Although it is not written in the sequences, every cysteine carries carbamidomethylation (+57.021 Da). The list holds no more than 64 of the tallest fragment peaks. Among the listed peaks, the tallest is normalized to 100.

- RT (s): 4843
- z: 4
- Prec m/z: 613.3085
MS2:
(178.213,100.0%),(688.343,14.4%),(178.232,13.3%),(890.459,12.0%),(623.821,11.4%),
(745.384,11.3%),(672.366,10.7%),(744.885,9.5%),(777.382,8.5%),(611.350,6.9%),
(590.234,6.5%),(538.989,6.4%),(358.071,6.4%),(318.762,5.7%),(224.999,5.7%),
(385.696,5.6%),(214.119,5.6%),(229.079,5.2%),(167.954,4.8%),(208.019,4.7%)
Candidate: WLYEQIEIEGGEIIHNK[+114.0429]HAG
Probability: 0.90
Chemical formula: C110H164N30O34
Monoisotopic mass: 2449.2026 Da
Matched intensity: 26%
Backbone bonds with an ion: 5 of 19
Species: Homo sapiens
Neutral mass: 2449.205 Da
Residues whose order the peaks leave open: W1-E7, G10-I13, H15-G20
Peak assignments: y(6) at 777.382, y(7) +I at 890.459, y(11) 2+ at 623.821, y(12) 2+ +E at 688.343, y(13) 2+ +I at 744.885, y(13) 2+ iso1 at 745.384

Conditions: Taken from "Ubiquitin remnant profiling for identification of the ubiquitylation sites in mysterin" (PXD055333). The material is from Homo sapiens. Experimental condition: strain: HEK293T; material: cells; extract: K-ε-GG ubiquitin remnant peptide enrichment. Cleavage enzyme: trypsin. Spectra from Orbitrap Fusion Lumos, fragmentation method HCD.